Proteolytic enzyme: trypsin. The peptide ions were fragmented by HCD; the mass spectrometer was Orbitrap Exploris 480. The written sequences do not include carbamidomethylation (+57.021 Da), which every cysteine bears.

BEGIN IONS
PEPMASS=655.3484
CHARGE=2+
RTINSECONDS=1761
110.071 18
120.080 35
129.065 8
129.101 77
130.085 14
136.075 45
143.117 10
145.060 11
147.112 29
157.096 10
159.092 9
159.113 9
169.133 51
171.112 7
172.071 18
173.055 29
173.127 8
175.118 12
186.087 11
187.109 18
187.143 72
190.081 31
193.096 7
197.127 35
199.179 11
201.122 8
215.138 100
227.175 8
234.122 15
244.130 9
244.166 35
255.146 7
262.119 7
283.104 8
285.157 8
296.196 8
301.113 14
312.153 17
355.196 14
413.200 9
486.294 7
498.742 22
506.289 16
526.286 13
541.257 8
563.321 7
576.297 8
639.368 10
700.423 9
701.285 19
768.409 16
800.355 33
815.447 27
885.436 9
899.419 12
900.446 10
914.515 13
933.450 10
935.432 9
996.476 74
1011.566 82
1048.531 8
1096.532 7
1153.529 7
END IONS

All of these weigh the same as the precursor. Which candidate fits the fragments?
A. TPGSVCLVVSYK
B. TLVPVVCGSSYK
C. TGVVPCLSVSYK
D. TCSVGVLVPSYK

Candidate B. Number of matched b and y ions: 1 for A, 8 for B, 1 for C and 1 for D.

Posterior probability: 99%
Annotated peaks:
y(1)-H2O+: 129.101
y(1)-NH3+: 130.085
immonium Y: 136.075
y(1)+: 147.112
a(2)+: 187.143
b(2)-H2O+: 197.127
b(2)+: 215.138
b(3)-H2O+: 296.196
y(9)++: 498.742
y(5)+: 541.257
y(6)+: 701.285
y(7)+: 800.355
y(8)+: 899.419
y(9)+: 996.476